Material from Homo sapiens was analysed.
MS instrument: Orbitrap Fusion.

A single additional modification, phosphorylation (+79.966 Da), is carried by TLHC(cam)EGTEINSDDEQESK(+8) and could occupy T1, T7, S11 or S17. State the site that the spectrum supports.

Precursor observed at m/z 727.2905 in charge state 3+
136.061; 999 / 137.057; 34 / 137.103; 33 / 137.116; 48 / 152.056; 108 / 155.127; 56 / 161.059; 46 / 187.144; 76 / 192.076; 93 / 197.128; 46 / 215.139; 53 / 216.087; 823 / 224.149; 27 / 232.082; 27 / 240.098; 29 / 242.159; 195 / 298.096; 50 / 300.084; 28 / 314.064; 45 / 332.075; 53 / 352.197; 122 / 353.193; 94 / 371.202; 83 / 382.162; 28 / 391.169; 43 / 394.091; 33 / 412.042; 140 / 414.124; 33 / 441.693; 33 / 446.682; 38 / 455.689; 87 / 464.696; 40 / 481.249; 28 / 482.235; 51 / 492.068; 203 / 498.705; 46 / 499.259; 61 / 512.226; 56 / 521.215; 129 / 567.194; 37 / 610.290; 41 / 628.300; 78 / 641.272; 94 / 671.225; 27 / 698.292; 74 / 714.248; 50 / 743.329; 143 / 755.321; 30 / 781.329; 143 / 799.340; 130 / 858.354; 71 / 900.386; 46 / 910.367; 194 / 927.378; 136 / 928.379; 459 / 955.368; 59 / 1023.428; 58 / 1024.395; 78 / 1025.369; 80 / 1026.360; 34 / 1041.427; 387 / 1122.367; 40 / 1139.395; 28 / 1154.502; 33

S11 bears the modification, and the peptide is TLHC(cam)EGTEINS(ph)DDEQESK(+8). The observation of b7 at 799.340 and y9 at 1139.395 is consistent with S11 and inconsistent with T7. Judged by y2 at 242.159, y3 at 371.202 and y6 at 743.329, the fit is to S11 and not to S17. The ion evidence from b3 at 352.197, b5 at 641.272 and b7 at 799.340 matches a modified S11 and not a modification on T1.

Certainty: 99%
Fragment annotation: y1 at 155.127, y2 at 242.159, y3 at 371.202, y4 at 499.259, y5 at 628.300, y6 at 743.329, y7 at 858.354, y9 at 1139.395, b2 at 215.139, b3 at 352.197, b4 at 512.226, b5 at 641.272, b6 at 698.292, b7 at 799.340, b8 at 928.379, b8++ at 464.696, y1-H2O at 137.116, y2-H2O at 224.149, y3-H2O at 353.193, y4-H2O at 481.249, y4-NH3 at 482.235, y5-H2O at 610.290, y8-H3PO4 at 927.378, y9-NH3 at 1122.367, y9-H3PO4++ at 521.215, y10-H3PO4 at 1154.502, b2-H2O at 197.128, b7-H2O at 781.329, b7-H2O++ at 391.169, b8-H2O at 910.367, b8-H2O++ at 455.689, a2 at 187.144, a8 at 900.386, int(HC(cam)) at 298.096